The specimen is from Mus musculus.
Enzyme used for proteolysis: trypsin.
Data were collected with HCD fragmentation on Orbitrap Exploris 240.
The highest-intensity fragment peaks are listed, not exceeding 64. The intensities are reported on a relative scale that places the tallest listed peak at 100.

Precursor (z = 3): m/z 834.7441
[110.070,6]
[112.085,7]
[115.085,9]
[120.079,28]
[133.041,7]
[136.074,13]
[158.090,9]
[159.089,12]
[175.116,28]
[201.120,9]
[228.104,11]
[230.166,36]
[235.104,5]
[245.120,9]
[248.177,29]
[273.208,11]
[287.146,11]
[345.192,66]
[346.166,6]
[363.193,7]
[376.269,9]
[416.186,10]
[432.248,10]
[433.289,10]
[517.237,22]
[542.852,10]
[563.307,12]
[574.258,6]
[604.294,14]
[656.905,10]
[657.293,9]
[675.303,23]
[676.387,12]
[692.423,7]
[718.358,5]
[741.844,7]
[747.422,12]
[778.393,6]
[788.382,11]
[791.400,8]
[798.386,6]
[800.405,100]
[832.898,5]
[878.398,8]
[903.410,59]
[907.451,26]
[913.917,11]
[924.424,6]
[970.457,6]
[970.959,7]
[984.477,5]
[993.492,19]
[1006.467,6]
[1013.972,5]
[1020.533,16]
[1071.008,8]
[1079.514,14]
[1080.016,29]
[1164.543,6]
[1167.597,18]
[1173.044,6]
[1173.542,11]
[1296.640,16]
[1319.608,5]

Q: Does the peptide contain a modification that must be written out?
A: Yes; a TMT 6/10/11-plex tag on the N-terminus, deamidation on N1 and carbamidomethylation on C13.

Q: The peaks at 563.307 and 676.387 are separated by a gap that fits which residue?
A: The gap is 113.080, which matches leucine or isoleucine (L/I), residue mass 113.084.

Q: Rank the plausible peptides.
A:
  [TMT6plex]-N[Deamidated]GDGTIDFREFIC[Carbamidomethyl]ALSITSR (prob. 99%)

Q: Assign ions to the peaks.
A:
mz,ion
112.085,imm(R-NH3)
120.079,imm(F)
133.041,imm(C(cam))
158.090,y1-NH3
175.116,y1
201.120,internal LS
230.166,tag ion
245.120,y2-NH3
345.192,b1
346.166,y3-NH3
363.193,y3
517.237,b3
563.307,y5
574.258,b4
657.293,b5-H2O
675.303,b5
676.387,y6
718.358,y12-NH3^2+
741.844,b11^2+
747.422,y7
788.382,b6
791.400,y13-H2O^2+
798.386,b12^2+
800.405,y13^2+
878.398,b13^2+
903.410,b7
907.451,y8
913.917,b14^2+
970.457,b15^2+
970.959,b15^2+ M+1
993.492,y17^2+
1013.972,b16^2+
1020.533,y9
1071.008,y19-NH3^2+
1079.514,y19^2+
1080.016,y19^2+ M+1
1164.543,b19^2+
1167.597,y10
1296.640,y11

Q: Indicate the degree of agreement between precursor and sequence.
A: The computed m/z is 834.7547; the error is therefore -12.7 ppm.

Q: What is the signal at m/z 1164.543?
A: The signal at m/z 1164.543 corresponds to b19^2+, namely the first 19 residues (NGDGTIDFREFICALSITS), charge 2+.

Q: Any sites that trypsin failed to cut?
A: 1 in total, after R9.

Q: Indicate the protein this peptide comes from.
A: Visinin-like protein 1 (Vsnl1, P62761), residues 75 to 94.